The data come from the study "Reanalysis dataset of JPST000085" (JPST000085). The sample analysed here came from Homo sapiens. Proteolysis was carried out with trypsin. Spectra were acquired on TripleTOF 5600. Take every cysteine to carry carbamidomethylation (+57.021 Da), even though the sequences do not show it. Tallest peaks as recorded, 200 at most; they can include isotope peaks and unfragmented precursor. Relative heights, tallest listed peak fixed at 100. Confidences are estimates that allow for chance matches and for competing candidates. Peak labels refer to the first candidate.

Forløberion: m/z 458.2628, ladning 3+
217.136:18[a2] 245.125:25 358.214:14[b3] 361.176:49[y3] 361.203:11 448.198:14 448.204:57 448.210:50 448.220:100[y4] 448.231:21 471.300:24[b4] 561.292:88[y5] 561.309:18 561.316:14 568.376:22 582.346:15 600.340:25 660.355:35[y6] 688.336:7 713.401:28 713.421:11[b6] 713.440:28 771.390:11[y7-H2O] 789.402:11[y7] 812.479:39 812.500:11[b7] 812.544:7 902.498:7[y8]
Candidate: LMLLLEVISGER
P(correct): 0.99
PTMs: none | Monoisotopic mass: 1371.7796 Da | Mass error: -9.5 ppm | Intensity explained: 50% | Cleavages seen: 7 of 11